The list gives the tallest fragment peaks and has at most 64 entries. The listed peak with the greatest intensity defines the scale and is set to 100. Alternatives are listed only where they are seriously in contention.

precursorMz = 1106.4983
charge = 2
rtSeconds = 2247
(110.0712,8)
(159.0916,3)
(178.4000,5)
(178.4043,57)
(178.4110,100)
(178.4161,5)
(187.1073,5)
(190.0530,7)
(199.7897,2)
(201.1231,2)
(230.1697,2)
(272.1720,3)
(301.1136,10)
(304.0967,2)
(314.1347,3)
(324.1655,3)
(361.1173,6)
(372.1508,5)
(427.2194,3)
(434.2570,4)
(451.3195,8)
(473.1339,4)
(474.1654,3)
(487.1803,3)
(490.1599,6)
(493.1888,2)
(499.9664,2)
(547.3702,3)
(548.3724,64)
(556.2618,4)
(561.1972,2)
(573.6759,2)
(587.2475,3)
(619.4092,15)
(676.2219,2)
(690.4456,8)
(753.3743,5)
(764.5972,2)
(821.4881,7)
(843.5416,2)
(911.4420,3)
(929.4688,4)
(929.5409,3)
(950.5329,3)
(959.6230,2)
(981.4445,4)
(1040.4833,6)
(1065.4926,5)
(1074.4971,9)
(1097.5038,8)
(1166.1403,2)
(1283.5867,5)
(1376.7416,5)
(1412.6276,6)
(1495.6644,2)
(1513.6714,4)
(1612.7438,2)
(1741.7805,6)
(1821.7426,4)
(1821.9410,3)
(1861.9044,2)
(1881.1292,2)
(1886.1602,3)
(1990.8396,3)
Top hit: (+42.01)-M(+15.99)NGEADC(+57.02)PTDLEMAAPK(+304.21) (high, 99%)
Molecular formula: C84[13C]7H147N21[15N]2O34S3; Calculated monoisotopic mass: 2210.9818 Da; Share of listed intensity explained: 37%; Cleavages seen: 13 of 16; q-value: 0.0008; Organism: Homo sapiens; Observed mass: 2210.982 Da; Residues the ladder does not order: P8-L11
Annotated peaks:
* 451.3195 = y1
* 548.3724 = y2
* 619.4092 = y3
* 690.4456 = y4
* 821.4881 = y5
* 950.5329 = y6
* 1376.7416 = y10
* 190.0530 = b1
* 304.0967 = b2
* 361.1173 = b3
* 490.1599 = b4
* 561.1972 = b5
* 676.2219 = b6
* 473.1339 = b4-NH3
* 1074.4971 = p-CH4SO²⁺
* 301.1136 = internal NGE
* 314.1347 = internal PTD
* 372.1508 = internal NGEA
* 427.2194 = internal PTDL
* 474.1654 = internal DC(+57.02)PT
* 556.2618 = internal PTDLE

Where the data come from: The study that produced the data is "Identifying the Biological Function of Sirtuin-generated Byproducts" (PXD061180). Derived from Homo sapiens. Conditions of this sample: strain: HCT116; material: cell lysate; extract: soluble fraction after 48-58 °C heat gradient; multiplexed treatments: water control, O-acetyl-ADP-ribose, ADP-ribose, nicotinamide, NAD, AMP (1 mM each). Digestion enzyme: trypsin. Instrument: Orbitrap Fusion Lumos; fragmentation: HCD.